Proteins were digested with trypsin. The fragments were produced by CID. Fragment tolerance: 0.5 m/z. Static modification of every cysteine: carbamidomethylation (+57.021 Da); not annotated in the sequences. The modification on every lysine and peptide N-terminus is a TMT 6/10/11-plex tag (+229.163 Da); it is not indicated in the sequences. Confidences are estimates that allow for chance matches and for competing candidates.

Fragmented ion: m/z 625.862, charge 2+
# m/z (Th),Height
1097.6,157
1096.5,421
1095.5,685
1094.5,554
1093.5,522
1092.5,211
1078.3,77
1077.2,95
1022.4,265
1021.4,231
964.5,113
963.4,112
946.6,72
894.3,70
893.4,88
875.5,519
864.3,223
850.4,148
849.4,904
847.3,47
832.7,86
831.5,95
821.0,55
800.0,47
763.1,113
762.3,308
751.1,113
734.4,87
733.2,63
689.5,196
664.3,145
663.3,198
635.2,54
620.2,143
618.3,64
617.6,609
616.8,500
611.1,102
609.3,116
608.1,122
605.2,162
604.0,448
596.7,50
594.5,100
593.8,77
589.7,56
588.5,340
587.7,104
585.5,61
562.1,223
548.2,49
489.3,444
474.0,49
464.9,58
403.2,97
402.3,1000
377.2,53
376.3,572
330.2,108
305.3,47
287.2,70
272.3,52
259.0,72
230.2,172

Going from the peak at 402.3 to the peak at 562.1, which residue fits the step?
The spacing comes out at 159.8. That corresponds to cysteine (C) with carbamidomethylation, residue mass 160.0.

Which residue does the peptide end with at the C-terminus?
Lysine [K].

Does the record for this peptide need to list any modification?
Nope.

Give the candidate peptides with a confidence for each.
GDCTVLK
Reliability: 99%

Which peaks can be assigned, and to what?
b1 287.2
y1 376.3
y1 isotope 377.2
b2 402.3
b2 isotope 403.2
y2 489.3
b3 562.1
y3 588.5
precursor-H2O++ 616.8
a4 635.2
b4 663.3
y4 689.5
b5 762.3
b5 isotope 763.1
y5-H2O 831.5
y5 849.4
y5 isotope 850.4
b6 875.5
y6-H2O 946.6
y6 964.5

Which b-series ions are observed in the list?
b1, b2, b3, b4, b5 and b6.

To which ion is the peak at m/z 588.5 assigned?
The ion y3 gives the peak at m/z 588.5; it corresponds to the last 3 residues (VLK), charge 1+.